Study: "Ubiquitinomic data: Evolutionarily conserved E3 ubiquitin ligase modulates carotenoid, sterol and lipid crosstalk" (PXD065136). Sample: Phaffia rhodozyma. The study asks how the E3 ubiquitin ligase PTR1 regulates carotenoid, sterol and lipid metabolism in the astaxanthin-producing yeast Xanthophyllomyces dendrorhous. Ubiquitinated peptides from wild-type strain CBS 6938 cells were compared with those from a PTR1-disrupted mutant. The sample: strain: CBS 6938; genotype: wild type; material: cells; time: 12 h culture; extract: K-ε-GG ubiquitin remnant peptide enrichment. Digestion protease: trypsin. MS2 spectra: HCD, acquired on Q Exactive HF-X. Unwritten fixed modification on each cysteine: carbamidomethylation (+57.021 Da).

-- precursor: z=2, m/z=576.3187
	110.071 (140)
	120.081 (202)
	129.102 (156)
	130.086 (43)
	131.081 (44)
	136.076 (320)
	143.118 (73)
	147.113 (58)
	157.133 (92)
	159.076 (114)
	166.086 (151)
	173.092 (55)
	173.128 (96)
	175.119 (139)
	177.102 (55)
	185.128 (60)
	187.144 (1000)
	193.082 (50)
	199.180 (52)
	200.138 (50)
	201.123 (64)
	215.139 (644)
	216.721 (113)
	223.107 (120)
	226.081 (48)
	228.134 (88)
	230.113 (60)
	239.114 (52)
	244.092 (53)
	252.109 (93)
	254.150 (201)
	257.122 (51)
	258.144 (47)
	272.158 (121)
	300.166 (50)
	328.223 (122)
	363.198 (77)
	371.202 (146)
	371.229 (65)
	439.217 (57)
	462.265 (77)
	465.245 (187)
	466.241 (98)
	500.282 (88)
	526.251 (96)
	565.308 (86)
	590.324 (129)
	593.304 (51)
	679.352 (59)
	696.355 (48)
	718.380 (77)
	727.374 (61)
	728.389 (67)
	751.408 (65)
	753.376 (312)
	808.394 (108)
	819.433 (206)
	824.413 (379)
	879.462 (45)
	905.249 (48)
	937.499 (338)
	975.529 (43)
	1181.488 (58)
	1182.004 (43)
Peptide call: TLLAGGLSYEK (prob. 99%)
Modified residues: none
Calculated mass: 1150.6234 Da
Cleavages seen: 7 of 10
Protein: U4/U6.U5 snRNP associated protein (A0A0F7SMY5)
Measured neutral mass: 1150.623 Da
Residues whose order the peaks leave open: T1-L2, G6-L7, Y9-E10
Labelled peaks: 129.102 -> y1-H2O+ | 130.086 -> y1-NH3+ | 136.076 -> Imm-Y | 147.113 -> y1+ | 157.133 -> int. LA-CO | 173.128 -> int. LS-CO | 185.128 -> int. LA | 187.144 -> a2+ | 201.123 -> int. LS | 215.139 -> b2+ | 228.134 -> int. GGL | 258.144 -> y2-H2O+ | 328.223 -> b3+ | 439.217 -> y3+ | 526.251 -> y4+ | 696.355 -> y6+ | 753.376 -> y7+ | 824.413 -> y8+ | 937.499 -> y9+